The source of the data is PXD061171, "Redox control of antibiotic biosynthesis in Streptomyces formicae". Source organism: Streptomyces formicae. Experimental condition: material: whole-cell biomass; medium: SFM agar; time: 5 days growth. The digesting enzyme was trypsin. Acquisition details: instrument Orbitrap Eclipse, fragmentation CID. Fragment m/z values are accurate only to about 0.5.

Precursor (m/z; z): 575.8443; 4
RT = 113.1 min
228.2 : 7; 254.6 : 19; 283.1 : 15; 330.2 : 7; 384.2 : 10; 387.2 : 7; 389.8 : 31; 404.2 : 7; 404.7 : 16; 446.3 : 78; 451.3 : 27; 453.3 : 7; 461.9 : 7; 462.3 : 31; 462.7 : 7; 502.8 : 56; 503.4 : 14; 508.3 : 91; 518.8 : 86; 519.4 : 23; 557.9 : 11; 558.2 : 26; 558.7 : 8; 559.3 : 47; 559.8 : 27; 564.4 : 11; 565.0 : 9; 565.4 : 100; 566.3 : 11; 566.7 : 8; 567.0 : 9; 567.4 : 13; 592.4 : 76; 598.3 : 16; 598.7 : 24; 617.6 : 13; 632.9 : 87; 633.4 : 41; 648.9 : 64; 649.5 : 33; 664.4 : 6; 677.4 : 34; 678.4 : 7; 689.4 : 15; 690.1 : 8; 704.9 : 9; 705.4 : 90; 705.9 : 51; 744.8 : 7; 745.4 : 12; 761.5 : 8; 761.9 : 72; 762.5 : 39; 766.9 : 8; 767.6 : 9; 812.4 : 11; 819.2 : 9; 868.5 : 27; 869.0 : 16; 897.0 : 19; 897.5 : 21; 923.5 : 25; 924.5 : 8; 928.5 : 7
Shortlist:
1) [TMTpro]-VTTAMDLFLLLNVGGK[TMTpro] - 99%
PTMs: a TMTpro tag on the N-terminus and a TMTpro tag on K16
Precursor error: +0.4 ppm
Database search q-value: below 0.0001
What each peak is: y1 (451.3), y2 (508.3), y3 (565.4), y4 (664.4), y5++ (389.8), y6++ (446.3), y7++ (502.8), y8++ (559.3), y9++ (632.9), y10++ (689.4), y12++ (812.4), b1 (404.2), b4 (677.4), b6 (923.5), b8++ (592.4), b9++ (648.9), b10++ (705.4), b11++ (761.9), b12++ (819.2), b13++ (868.5), b14++ (897.0), y5-NH3 (761.5), y3 13C (566.3), b4 13C (678.4), b6 13C (924.5)